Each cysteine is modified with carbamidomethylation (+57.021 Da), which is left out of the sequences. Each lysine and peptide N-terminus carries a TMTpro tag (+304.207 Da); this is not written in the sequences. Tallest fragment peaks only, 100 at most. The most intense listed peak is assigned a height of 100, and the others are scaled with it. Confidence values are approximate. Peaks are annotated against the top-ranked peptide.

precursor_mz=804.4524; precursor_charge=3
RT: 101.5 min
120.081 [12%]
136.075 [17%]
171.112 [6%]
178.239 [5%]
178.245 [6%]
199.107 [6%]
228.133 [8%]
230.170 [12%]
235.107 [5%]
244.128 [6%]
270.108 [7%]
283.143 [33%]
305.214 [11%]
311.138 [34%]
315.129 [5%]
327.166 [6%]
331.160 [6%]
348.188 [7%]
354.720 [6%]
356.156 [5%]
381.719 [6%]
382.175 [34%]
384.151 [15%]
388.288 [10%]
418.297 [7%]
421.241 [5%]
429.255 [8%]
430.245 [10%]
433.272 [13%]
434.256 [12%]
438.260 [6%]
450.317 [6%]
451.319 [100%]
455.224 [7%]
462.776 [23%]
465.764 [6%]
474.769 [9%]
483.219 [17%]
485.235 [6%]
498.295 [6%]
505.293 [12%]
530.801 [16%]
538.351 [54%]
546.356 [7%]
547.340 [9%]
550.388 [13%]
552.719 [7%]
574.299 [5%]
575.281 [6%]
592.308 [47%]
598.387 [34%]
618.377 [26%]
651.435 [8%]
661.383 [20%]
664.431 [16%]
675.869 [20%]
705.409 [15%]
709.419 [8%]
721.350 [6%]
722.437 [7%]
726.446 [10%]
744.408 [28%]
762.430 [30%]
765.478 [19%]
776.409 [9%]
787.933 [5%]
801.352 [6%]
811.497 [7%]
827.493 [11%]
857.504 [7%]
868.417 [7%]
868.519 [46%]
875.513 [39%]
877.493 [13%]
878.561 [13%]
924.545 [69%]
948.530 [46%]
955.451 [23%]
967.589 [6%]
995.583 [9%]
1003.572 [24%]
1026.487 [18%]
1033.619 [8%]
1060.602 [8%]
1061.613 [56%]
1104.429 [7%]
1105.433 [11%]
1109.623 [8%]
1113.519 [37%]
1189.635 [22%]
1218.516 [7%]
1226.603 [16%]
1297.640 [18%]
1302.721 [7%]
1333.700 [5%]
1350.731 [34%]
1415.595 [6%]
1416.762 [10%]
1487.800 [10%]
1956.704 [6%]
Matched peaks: 451.319 = y1 | 598.387 = y2 | 726.446 = y3 | 827.493 = y4 | 924.545 = y5 | 462.776 = y5++ | 995.583 = y6 | 498.295 = y6++ | 1109.623 = y7 | 433.272 = b1 | 546.356 = b2 | 661.383 = b3 | 762.430 = b4 | 875.513 = b5 | 1003.572 = b6 | 1060.602 = b7 | 1189.635 = b8 | 1302.721 = b9 | 1416.762 = b10 | 1487.800 = b11 | 709.419 = y3-NH3 | 857.504 = b5-H2O | 315.129 = internal QGE | 327.166 = internal PTQ | 120.081 = imm(F) | 305.214 = tag ion
Match: QLDTIQGELNAPTQFK
Conf.: 0.99
Other contenders: none close
Modifications: only the fixed ones
Molecular formula: C95[13C]14H177N23[15N]4O33
Specificity: one end was not made by the enzyme
Order not fixed by the main ion series: none

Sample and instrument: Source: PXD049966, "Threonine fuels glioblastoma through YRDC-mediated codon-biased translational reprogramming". Species: Homo sapiens. enzyme=trypsin. The peptide ions were fragmented by HCD; the mass spectrometer was Orbitrap Fusion Lumos.